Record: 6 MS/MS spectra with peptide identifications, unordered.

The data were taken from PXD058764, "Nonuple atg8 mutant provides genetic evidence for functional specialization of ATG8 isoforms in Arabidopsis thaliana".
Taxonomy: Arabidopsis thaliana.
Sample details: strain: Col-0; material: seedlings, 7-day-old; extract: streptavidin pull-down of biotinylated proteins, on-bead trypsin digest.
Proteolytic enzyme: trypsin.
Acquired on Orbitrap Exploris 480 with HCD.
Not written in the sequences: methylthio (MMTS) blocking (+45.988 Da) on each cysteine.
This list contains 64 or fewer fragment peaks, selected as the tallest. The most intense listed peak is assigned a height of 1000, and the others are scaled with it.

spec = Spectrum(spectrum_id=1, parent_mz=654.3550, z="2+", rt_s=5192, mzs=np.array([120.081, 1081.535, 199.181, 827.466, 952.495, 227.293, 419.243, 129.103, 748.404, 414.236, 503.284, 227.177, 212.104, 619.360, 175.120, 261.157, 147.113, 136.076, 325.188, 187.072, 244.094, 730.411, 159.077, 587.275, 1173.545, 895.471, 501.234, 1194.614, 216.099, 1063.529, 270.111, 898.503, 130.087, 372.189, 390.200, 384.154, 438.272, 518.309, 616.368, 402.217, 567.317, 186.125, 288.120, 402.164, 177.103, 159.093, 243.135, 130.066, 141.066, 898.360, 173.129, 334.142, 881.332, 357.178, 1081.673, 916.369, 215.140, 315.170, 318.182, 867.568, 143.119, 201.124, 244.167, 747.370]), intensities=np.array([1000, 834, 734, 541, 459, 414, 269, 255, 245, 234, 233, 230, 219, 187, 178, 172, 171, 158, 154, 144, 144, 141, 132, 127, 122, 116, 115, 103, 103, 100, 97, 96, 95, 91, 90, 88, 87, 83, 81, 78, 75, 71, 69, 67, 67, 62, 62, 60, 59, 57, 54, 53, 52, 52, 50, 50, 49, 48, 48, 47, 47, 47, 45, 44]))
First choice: IIEGFETVPFR [confident]
Peak labels: 120.08 [immonium F]; 159.08 [int. EG-CO]; 173.13 [int. TV-CO]; 175.12 [y1+]; 187.07 [int. EG]; 199.18 [a2+]; 201.12 [int. TV]; 215.14 [int. IE-CO]; 227.18 [b2+]; 243.14 [int. IE]; 334.14 [int. EGF]; 402.22 [y3-NH3+]; 419.24 [y3+]; 518.31 [y4+]; 619.36 [y5+]; 748.40 [y6+]; 895.47 [y7+]; 952.50 [y8+]; 1063.53 [y9-H2O+]; 1081.54 [y9+]; 1194.61 [y10+]

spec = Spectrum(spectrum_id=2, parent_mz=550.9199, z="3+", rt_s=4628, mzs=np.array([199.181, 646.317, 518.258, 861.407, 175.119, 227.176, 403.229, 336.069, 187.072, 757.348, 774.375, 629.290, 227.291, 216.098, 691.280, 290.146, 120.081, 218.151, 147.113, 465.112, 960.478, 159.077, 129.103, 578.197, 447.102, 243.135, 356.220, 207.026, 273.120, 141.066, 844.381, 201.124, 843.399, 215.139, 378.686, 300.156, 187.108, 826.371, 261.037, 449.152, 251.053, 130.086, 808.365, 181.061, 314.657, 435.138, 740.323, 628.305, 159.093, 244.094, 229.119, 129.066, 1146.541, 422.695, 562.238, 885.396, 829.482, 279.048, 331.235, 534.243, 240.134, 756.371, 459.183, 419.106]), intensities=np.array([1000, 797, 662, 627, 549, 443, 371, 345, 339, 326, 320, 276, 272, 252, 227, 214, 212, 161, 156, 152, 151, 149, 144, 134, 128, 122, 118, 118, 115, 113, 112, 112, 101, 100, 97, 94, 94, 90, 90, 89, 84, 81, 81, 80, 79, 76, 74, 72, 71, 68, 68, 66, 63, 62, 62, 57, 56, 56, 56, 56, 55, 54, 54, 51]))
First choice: LLECGEVSQQDIDR [confident]
Peak labels: 159.08 [int. GE-CO]; 175.12 [y1+]; 187.07 [int. GE]; 187.11 [int. VS]; 199.18 [a2+]; 201.12 [int. EV-CO]; 207.03 [int. CG]; 215.14 [int. LE-CO]; 216.10 [int. SQ]; 227.18 [b2+]; 229.12 [int. EV]; 243.14 [int. LE]; 244.09 [int. QD]; 251.05 [int. EC-CO]; 261.04 [int. EC-H2O]; 273.12 [y2-NH3+]; 279.05 [int. EC]; 290.15 [y2+]; 314.66 [y5-H2O++]; 336.07 [int. ECG]; 356.22 [b3+]; 378.69 [y6-H2O++]; 403.23 [y3+]; 422.70 [y7-NH3++]; 435.14 [int. CGEV]; 449.15 [int. LECG]; 459.18 [int. SQQD]; 465.11 [int. ECGE]; 518.26 [y4+]; 534.24 [a5+]; 562.24 [b5+]; 628.31 [y5-H2O+]; 629.29 [y5-NH3+]; 646.32 [y5+]; 691.28 [b6+]; 756.37 [y6-H2O+]; 757.35 [y6-NH3+]; 774.38 [y6+]; 843.40 [y7-H2O+]; 844.38 [y7-NH3+]; 861.41 [y7+]; 960.48 [y8+]; 1146.54 [y10+]

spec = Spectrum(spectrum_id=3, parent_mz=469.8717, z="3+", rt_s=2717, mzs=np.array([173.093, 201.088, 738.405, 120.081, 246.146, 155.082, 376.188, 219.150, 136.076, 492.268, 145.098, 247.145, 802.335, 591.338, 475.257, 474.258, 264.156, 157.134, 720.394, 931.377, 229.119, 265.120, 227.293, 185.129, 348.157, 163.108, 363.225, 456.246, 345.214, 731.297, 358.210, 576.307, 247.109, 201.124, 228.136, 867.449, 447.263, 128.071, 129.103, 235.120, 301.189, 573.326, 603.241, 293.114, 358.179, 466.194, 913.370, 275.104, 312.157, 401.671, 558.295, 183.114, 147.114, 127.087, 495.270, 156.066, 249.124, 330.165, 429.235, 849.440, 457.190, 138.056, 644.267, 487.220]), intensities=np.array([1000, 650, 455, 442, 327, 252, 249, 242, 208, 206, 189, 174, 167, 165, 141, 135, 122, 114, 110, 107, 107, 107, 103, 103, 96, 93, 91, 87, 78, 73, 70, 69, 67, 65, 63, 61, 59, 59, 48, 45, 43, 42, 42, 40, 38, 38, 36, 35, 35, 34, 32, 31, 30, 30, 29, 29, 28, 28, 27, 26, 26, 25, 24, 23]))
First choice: LAEYEASCHGPGK [probable]
Peak labels: 129.10 [y1-H2O+]; 136.08 [immonium Y]; 147.11 [y1+]; 157.13 [a2+]; 185.13 [b2+]; 301.19 [y3+]; 358.21 [y4+]; 401.67 [y8++]; 457.19 [y9-H2O++]; 466.19 [y9++]; 495.27 [y5+]; 603.24 [y11-H2O++]; 644.27 [y6+]; 731.30 [y7+]; 802.34 [y8+]; 913.37 [y9-H2O+]; 931.38 [y9+]

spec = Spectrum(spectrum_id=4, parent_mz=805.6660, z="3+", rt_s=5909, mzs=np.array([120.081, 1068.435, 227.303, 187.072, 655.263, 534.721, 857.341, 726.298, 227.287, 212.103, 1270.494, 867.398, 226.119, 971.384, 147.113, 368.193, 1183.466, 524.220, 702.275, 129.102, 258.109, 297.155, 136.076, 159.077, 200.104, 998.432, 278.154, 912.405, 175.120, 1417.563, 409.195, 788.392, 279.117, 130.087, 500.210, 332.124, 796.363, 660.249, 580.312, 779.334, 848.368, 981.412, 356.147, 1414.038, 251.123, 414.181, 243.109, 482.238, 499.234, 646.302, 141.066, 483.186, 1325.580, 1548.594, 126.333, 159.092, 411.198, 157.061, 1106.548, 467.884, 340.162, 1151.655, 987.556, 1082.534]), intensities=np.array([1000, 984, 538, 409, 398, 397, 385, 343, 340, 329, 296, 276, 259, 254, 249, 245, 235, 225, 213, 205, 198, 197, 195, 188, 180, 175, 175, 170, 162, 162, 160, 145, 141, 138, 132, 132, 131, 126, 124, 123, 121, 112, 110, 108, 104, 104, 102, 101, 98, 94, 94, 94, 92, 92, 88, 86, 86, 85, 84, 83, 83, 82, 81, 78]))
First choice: GEAQNPQAAMFSDPNMAMDMMK [confident]
Peak labels: 120.08 [immonium F]; 129.10 [y1-H2O+]; 130.09 [y1-NH3+]; 147.11 [y1+]; 159.08 [a2+]; 187.07 [b2+]; 200.10 [int. AQ]; 212.10 [int. NP]; 226.12 [int. PQ]; 243.11 [int. QN]; 251.12 [int. MF-CO]; 258.11 [b3+]; 278.15 [y2+]; 279.12 [int. MF]; 297.16 [int. PQA]; 340.16 [int. QNP]; 368.19 [int. PQAA]; 409.20 [y3+]; 411.20 [int. AQNP]; 414.18 [int. PNMA]; 483.19 [b5-NH3+]; 499.23 [int. PQAAM]; 500.21 [b5+]; 524.22 [y4+]; 534.72 [y9++]; 646.30 [int. PQAAMF]; 655.26 [y5+]; 660.25 [int. PNMAMD]; 726.30 [y6+]; 779.33 [b8-NH3+]; 796.36 [b8+]; 857.34 [y7+]; 867.40 [b9+]; 971.38 [y8+]; 981.41 [b10-NH3+]; 998.43 [b10+]; 1068.44 [y9+]; 1183.47 [y10+]; 1270.49 [y11+]; 1417.56 [y12+]; 1548.59 [y13+]

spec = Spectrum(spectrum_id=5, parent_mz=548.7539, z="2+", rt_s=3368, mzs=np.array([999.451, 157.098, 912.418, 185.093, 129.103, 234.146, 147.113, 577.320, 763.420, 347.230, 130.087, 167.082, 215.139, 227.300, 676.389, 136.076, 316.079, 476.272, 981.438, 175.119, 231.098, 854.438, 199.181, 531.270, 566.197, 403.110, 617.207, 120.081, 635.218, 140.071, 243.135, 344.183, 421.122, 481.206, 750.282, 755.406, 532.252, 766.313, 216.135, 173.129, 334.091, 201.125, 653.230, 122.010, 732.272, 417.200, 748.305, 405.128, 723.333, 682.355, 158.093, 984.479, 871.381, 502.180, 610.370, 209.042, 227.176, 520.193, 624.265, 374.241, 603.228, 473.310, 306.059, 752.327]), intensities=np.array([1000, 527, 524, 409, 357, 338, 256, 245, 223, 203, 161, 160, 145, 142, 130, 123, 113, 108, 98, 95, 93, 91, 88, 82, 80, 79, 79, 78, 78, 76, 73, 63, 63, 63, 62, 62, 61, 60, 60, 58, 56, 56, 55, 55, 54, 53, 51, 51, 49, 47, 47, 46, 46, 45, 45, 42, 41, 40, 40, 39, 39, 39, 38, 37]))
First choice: PSCSVTEISK [confident]
Peak labels: 129.10 [y1-H2O+]; 130.09 [y1-NH3+]; 147.11 [y1+]; 157.10 [a2+]; 167.08 [b2-H2O+]; 173.13 [int. VT-CO]; 185.09 [b2+]; 201.13 [int. VT]; 215.14 [int. EI-CO]; 216.14 [y2-H2O+]; 231.10 [int. TE]; 234.15 [y2+]; 243.14 [int. EI]; 316.08 [b3-H2O+]; 334.09 [b3+]; 344.18 [int. TEI]; 347.23 [y3+]; 403.11 [b4-H2O+]; 417.20 [int. SVTE]; 421.12 [b4+]; 476.27 [y4+]; 502.18 [b5-H2O+]; 520.19 [b5+]; 577.32 [y5+]; 603.23 [b6-H2O+]; 676.39 [y6+]; 732.27 [b7-H2O+]; 750.28 [b7+]; 763.42 [y7+]; 912.42 [y8+]; 981.44 [y9-H2O+]; 999.45 [y9+]

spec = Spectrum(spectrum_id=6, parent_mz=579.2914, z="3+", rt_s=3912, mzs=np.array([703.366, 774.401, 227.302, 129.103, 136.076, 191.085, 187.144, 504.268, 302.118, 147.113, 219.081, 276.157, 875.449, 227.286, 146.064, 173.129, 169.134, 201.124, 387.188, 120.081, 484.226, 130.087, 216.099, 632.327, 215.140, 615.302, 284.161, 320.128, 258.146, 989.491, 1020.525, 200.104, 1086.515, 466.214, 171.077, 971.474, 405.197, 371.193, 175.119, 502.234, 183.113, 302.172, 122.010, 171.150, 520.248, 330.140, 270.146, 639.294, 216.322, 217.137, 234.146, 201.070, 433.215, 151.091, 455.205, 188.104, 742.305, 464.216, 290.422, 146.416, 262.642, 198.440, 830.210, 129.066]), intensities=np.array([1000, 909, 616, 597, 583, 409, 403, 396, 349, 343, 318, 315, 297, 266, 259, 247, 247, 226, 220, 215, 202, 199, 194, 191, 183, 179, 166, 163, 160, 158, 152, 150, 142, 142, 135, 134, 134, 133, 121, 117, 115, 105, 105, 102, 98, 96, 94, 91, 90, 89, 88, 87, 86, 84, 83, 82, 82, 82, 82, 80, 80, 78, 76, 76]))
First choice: MSTISLNNTAAQVEEK [confident]
Peak labels: 129.10 [y1-H2O+]; 130.09 [y1-NH3+]; 147.11 [y1+]; 173.13 [int. IS-CO]; 183.11 [int. IS-H2O]; 187.14 [int. TI-CO]; 188.10 [int. NT-CO]; 191.09 [a2+]; 200.10 [int. AQ]; 201.07 [b2-H2O+]; 201.12 [int. IS]; 215.14 [int. TI]; 216.10 [int. NT]; 219.08 [b2+]; 258.15 [y2-H2O+]; 276.16 [y2+]; 284.16 [int. STI-H2O]; 302.12 [b3-H2O+]; 302.17 [int. STI]; 320.13 [b3+]; 330.14 [int. NNT]; 387.19 [y3-H2O+]; 405.20 [y3+]; 433.22 [b4+]; 502.23 [b5-H2O+]; 504.27 [y4+]; 520.25 [b5+]; 615.30 [y5-NH3+]; 632.33 [y5+]; 703.37 [y6+]; 774.40 [y7+]; 875.45 [y8+]; 971.47 [y9-H2O+]; 989.49 [y9+]